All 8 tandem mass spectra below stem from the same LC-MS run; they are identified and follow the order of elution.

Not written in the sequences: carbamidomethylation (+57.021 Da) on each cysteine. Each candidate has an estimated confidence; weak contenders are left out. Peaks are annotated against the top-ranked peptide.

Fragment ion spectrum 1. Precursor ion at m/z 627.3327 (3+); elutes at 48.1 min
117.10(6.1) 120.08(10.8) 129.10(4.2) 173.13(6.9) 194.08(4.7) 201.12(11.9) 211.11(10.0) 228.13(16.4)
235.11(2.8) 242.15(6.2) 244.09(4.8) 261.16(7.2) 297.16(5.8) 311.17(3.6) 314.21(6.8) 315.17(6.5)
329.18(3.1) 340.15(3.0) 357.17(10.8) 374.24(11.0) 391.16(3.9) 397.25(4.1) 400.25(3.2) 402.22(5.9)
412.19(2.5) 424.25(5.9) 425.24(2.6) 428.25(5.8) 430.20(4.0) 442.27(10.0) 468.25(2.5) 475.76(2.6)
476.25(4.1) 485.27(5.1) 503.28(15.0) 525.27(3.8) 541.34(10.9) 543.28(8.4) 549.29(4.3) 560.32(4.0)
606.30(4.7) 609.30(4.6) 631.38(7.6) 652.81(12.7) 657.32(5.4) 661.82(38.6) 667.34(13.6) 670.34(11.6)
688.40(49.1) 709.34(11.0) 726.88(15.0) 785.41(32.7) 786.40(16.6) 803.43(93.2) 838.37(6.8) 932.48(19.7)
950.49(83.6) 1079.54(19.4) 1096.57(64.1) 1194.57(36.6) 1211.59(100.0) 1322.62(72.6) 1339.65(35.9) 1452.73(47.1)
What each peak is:
120.08	imm(F)
129.10	y1-H2O
173.13	internal-SL-CO
201.12	internal-SL
211.11	b2-NH3
228.13	b2
242.15	internal-LQ
244.09	internal-QD
261.16	y2
297.16	b3-H2O
311.17	internal-QSL-H2O
314.21	internal-SLL
315.17	b3
329.18	internal-QSL
357.17	internal-LQD
374.24	y3
391.16	internal-QDF
400.25	a4
428.25	b4
485.27	y4-H2O
503.28	y4
541.34	b5
606.30	y10++
631.38	y5
661.82	y11-NH3++
670.34	y11++
688.40	y6
726.88	y12++
785.41	y7-NH3
932.48	y8-NH3
1079.54	y9-NH3
1096.57	y9
1194.57	y10-NH3
1211.59	y10
1322.62	y11-NH3
1339.65	y11
1452.73	y12
Possible identities: {"VQSLLQDFFNGKELNK": "99%"}
Theoretical neutral mass: 1878.9840 Da; Cleavages seen: 11 of 15; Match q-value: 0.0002

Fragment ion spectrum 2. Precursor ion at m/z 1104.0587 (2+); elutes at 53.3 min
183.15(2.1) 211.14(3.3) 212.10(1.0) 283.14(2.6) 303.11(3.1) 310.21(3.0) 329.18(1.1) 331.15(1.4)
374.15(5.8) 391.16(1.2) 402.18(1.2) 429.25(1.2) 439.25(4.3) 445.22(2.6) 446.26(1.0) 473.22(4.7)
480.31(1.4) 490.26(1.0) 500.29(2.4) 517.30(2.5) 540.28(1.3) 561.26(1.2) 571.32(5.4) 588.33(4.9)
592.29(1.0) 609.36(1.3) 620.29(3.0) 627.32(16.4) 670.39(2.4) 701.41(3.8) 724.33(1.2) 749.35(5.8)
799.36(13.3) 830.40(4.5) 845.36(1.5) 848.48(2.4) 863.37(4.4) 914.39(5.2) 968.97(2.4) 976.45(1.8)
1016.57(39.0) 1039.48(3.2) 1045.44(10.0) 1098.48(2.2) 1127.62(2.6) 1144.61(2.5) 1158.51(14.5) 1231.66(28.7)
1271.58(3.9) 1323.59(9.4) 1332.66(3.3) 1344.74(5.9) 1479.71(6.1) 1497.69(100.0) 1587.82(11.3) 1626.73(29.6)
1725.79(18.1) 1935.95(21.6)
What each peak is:
303.11	b3
329.18	y3-H2O
374.15	b4
391.16	internal-FDQ
402.18	internal-ACAV
429.25	internal-PAFL
445.22	a5
446.26	y4
473.22	b5
500.29	y10-NH3++
517.30	y5
571.32	internal-PAFLAA
588.33	y6
592.29	a6
620.29	b6
701.41	y7
845.36	b8-H2O
848.48	y8
863.37	b8
976.45	b9
1016.57	y10
1127.62	y11-NH3
1231.66	y12
1271.58	b12-NH3
1344.74	y13
1587.82	y15
Possible identities: {"AACAVFDQISQPAFLAAVEAK": "99%"}
Theoretical neutral mass: 2206.1092 Da; Cleavages seen: 12 of 20; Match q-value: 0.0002

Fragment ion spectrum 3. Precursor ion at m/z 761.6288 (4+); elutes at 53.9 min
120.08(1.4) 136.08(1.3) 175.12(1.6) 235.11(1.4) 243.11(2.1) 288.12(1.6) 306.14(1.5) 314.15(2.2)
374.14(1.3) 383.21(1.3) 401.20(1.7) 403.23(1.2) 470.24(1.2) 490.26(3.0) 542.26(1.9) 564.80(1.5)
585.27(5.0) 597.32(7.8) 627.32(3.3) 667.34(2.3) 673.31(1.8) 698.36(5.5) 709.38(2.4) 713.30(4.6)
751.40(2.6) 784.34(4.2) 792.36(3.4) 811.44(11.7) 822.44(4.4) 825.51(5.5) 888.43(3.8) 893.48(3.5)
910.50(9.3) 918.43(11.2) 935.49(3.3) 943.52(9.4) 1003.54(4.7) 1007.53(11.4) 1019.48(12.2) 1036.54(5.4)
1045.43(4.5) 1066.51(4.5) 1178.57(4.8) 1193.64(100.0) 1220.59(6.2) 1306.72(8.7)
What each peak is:
136.08	imm(Y)
175.12	y1
235.11	internal-AY
243.11	b3
288.12	internal-TGE
314.15	internal-NAQ
383.21	internal-PWV
585.27	y5
597.32	y10++
698.36	y6
709.38	y12-NH3++
751.40	y20+++
792.36	b8
811.44	y7
893.48	y8-NH3
910.50	y8
1193.64	y10
1306.72	y11
Possible identities: {"NGAYTGEVSADM[Oxidation]LVNAQIPWVILGHSER": "90%"}
Theoretical neutral mass: 3042.4869 Da; Cleavages seen: 9 of 27; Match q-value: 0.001

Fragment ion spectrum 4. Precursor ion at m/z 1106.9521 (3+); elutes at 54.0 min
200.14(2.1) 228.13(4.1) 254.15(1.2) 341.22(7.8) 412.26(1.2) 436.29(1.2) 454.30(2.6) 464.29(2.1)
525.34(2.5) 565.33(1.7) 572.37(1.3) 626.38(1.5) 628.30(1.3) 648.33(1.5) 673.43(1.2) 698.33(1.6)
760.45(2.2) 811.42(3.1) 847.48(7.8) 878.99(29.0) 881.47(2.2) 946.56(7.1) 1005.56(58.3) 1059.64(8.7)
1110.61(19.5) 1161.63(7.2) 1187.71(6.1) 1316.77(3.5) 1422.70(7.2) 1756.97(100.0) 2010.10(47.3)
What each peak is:
200.14	a2
228.13	b2
254.15	internal-PGV
341.22	b3
436.29	b4-H2O
454.30	b4
464.29	internal-PLPGV
525.34	b5
572.37	y6
626.38	b6
673.43	y7
698.33	internal-PVDEEK
760.45	y8
847.48	y9
878.99	y17++
881.47	b9-H2O
946.56	y10
1005.56	y20++
1059.64	y11
1110.61	y22++
1316.77	y13
1756.97	y17
2010.10	y20
Possible identities: {"NILLATGSEVTPLPGVPVDEEKIVSSTGALALK": "90%"}
Theoretical neutral mass: 3317.8334 Da; Cleavages seen: 15 of 32; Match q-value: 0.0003

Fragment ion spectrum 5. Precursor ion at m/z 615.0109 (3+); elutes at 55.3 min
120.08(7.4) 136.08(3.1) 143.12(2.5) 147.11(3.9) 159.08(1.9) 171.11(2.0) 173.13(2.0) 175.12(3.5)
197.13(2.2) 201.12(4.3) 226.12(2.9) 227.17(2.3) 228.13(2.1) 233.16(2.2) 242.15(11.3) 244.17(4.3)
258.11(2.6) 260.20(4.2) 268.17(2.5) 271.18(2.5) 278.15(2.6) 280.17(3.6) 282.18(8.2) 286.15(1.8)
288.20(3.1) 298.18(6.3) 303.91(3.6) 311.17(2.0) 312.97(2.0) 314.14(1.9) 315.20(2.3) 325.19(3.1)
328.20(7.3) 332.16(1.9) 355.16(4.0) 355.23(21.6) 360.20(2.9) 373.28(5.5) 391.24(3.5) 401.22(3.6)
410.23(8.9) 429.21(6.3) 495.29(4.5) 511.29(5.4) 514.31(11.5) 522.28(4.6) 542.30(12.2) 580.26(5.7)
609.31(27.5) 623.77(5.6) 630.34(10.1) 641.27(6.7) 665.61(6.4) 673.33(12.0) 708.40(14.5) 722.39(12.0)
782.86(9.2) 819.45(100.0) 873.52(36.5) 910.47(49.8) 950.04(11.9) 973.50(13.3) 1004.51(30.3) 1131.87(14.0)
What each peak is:
147.11	y1
173.13	a2
201.12	b2
228.13	internal-GGI
242.15	internal-LGA
278.15	y2
280.17	internal-PLS-H2O
282.18	b3-H2O
298.18	internal-PLS
332.16	internal-LSM
391.24	y3
401.22	y7-H2O++
410.23	y7++
429.21	internal-PLSM
522.28	y4
542.30	internal-PLSML
609.31	y5
708.40	b9-H2O
722.39	y6
819.45	y7
Possible identities: {"VTVLGAAGGIGQPLSMLMK": "99%"}
Theoretical neutral mass: 1842.0107 Da; Cleavages seen: 8 of 18; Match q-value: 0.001

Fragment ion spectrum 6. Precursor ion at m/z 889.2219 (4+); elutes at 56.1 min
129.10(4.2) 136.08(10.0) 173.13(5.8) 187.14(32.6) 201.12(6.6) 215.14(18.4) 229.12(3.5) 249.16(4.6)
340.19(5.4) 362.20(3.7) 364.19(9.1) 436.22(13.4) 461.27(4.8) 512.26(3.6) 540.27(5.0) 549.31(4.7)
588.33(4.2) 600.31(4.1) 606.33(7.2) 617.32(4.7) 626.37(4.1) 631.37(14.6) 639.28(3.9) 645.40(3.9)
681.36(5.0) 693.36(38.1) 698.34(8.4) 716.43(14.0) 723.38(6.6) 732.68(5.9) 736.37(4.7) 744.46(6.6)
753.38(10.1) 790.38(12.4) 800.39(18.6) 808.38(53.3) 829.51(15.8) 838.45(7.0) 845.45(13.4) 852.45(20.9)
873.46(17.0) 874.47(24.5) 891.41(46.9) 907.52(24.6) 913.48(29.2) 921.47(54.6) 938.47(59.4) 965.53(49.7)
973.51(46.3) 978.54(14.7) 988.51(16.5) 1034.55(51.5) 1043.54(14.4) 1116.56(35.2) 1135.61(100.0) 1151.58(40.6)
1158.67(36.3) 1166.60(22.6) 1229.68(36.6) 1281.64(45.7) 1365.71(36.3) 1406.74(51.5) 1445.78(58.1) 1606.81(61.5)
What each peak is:
129.10	y1-H2O
136.08	imm(Y)
187.14	a2
201.12	internal-LD-CO
215.14	b2
229.12	internal-LD
436.22	y4
512.26	b5-H2O
540.27	internal-PNKAE
549.31	y5
606.33	y6
693.36	y7
790.38	y8-H2O
808.38	y8
921.47	y9
965.53	b17-H2O++
973.51	y19++
1034.55	y10
1135.61	y11
1406.74	y14
1606.81	y16
Possible identities: {"TLLDSNPELYIHVIPNKAEGTLTLIDSGIGMTK": "90%"}
Theoretical neutral mass: 3552.8749 Da; Cleavages seen: 12 of 32; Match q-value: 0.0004

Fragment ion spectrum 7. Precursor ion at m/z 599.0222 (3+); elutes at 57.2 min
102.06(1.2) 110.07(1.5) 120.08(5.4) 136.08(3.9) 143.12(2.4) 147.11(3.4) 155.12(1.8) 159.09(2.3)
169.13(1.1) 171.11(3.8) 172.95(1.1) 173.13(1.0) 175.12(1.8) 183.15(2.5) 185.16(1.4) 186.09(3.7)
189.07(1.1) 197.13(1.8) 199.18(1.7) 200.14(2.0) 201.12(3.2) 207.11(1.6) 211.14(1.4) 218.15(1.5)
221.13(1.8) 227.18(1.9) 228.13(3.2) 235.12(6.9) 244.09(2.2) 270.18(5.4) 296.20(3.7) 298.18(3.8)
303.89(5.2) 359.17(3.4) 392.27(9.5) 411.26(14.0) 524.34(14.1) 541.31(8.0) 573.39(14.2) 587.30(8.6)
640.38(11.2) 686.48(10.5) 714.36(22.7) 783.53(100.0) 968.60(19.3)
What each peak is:
143.12	a2
147.11	y1
171.11	b2
173.13	internal-LS-CO
183.15	internal-PL-CO
186.09	internal-GQ
189.07	internal-MG
199.18	internal-LL-CO
201.12	internal-LS
211.14	internal-PL
227.18	internal-LL
228.13	internal-GGI
270.18	b3
298.18	internal-PLS
392.27	y7++
411.26	internal-PLSL
524.34	internal-PLSLL
573.39	y5
686.48	y6
714.36	b9
783.53	y7
968.60	y9
Possible identities: {"VAVMGAAGGIGQPLSLLLK": "90%"}
Theoretical neutral mass: 1794.0437 Da; Cleavages seen: 8 of 18; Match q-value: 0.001

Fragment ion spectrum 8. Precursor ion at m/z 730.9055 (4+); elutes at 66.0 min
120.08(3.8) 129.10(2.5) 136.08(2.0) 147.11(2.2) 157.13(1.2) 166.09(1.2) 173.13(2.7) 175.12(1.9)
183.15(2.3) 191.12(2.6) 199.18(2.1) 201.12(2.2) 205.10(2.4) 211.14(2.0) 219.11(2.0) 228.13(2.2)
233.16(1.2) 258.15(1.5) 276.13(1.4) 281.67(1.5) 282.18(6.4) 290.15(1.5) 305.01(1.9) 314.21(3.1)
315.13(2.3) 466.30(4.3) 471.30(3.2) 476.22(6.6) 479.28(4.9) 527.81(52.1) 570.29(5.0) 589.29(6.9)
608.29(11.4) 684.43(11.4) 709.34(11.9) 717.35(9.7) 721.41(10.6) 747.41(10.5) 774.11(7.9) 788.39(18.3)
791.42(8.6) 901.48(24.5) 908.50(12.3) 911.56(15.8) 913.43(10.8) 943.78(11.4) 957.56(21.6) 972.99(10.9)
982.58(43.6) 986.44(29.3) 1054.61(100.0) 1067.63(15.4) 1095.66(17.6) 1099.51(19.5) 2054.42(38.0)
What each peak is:
120.08	imm(F)
129.10	y1-H2O
147.11	y1
183.15	internal-IP-CO
191.12	a2
201.12	y4-NH3++
211.14	internal-IP
219.11	b2
282.18	internal-AIP
290.15	b3
315.13	internal-AEN
476.22	b5
479.28	y9++
527.81	y10++
589.29	b6
717.35	b7
788.39	b8
901.48	b9
957.56	y9
1054.61	y10
Possible identities: {"AFADALQAIPIALAENSGLPPIESLTAVK": "90%"}
Theoretical neutral mass: 2919.5957 Da; Cleavages seen: 10 of 28; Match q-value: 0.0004

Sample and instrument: Sample from Polytomella sp. SAG 198.80. Sample details: strain: SAG 198.80; material: cells; medium: HBP medium with butyrate (1 gC/L); time: exponential growth phase. Enzyme: trypsin. Note that the instrument was Q Exactive HF.